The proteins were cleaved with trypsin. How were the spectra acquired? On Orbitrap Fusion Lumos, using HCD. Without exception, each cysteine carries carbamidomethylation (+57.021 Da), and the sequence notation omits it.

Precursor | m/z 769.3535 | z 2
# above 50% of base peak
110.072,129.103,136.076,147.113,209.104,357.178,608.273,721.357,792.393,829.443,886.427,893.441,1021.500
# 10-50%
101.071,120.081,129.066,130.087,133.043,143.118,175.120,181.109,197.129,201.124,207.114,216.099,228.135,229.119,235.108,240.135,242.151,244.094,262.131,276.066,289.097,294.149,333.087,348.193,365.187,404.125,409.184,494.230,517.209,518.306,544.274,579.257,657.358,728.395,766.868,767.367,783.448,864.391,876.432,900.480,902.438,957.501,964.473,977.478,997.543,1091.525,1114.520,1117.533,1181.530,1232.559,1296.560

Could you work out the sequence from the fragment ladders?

A precursor at m/z 769.3535 with charge 2+ means a neutral mass of 1536.692 Da.

Start at 19.018 (water plus a proton) and follow the y series from the C-terminus:
y1 147.113: +128.095 = K
y2 294.149: +147.036 = M(+15.99)
y3 365.187: +71.038 = A
y4 494.230: +129.043 = E
y5 608.273: +114.043 = N
y6 721.357: +113.084 = L/I
y7 792.393: +71.036 = A
y8 893.441: +101.048 = T
y9 964.473: +71.032 = A
y10 1021.500: +57.027 = G
y11 1181.530: +160.030 = C(+57.02)
y12 1296.560: +115.030 = D
From the last y ion to the intact peptide (MH+): 241.14 = a mass that would fit L/I + Q

b series, N-terminal residue first, counted from a proton (1.007):
b(n) 129.066: +128.059 = a mass that would fit Q, or A + G
b(n) 242.151: +113.085 = L/I
b(n) 357.178: +115.027 = D
b(n) 517.209: +160.031 = C(+57.02)

Result: (128.059 Da)LDCGATALNEAM[Oxidation]K, incomplete where a mass is shown. Any L could be I.

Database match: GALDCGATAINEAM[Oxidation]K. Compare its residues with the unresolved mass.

128.059: GA, 128.059 by calculation
Calculated mass 1536.691 Da; observed 1536.692 Da.

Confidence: 99%
Assigned peaks: 101.071 [a2], 129.066 [b2], 129.103 [y1-H2O], 130.087 [y1-NH3], 133.043 [immonium C(cam)], 147.113 [y1], 242.151 [b3], 289.097 [int CGA], 294.149 [y2], 333.087 [int DCG], 357.178 [b4], 365.187 [y3], 404.125 [int DCGA], 494.230 [y4], 517.209 [b5], 544.274 [y5-CH4SO], 608.273 [y5], 657.358 [y6-CH4SO], 721.357 [y6], 728.395 [y7-CH4SO], 792.393 [y7], 829.443 [y8-CH4SO], 893.441 [y8], 900.480 [y9-CH4SO], 957.501 [y10-CH4SO], 964.473 [y9], 1021.500 [y10], 1117.533 [y11-CH4SO], 1181.530 [y11], 1232.559 [y12-CH4SO], 1296.560 [y12]